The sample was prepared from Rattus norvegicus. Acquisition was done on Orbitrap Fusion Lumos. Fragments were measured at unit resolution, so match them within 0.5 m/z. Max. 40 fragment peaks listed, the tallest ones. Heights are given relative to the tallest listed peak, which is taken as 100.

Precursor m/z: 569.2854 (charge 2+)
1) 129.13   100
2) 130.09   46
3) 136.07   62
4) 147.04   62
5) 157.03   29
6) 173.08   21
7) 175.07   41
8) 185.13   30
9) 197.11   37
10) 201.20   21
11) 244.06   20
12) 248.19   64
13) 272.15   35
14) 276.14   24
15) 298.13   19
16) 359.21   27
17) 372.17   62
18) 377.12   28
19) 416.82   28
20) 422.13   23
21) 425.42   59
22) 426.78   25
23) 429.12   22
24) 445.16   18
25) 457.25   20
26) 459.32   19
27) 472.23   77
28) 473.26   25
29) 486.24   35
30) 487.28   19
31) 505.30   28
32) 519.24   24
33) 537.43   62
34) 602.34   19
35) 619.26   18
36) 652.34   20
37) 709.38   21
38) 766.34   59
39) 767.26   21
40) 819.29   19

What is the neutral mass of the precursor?
The neutral mass is 1136.556 Da, from (m/z − 1.00728) × 2.

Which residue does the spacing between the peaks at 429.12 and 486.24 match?
Difference 57.12, in line with glycine (G) (residue mass 57.02).

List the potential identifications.
[-17.0265]-QIM[+15.9949]GGFKETK, confident, 99%

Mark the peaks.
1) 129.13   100 y1-H2O
2) 130.09   46 ?
3) 136.07   62 ?
4) 147.04   62 y1
5) 157.03   29 ?
6) 173.08   21 ?
7) 175.07   41 ?
8) 185.13   30 ?
9) 197.11   37 a2
10) 201.20   21 ?
11) 244.06   20 ?
12) 248.19   64 y2
13) 272.15   35 ?
14) 276.14   24 ?
15) 298.13   19 ?
16) 359.21   27 y3-H2O
17) 372.17   62 b3
18) 377.12   28 y3
19) 416.82   28 ?
20) 422.13   23 ?
21) 425.42   59 ?
22) 426.78   25 ?
23) 429.12   22 b4
24) 445.16   18 ?
25) 457.25   20 y8^2
26) 459.32   19 ?
27) 472.23   77 ?
28) 473.26   25 ?
29) 486.24   35 b5
30) 487.28   19 ?
31) 505.30   28 y4
32) 519.24   24 ?
33) 537.43   62 ?
34) 602.34   19 ?
35) 619.26   18 ?
36) 652.34   20 y5
37) 709.38   21 y6
38) 766.34   59 y7
39) 767.26   21 y7 iso1
40) 819.29   19 ?

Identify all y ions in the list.
y1, y2, y3, y4, y5, y6, y7 and y8.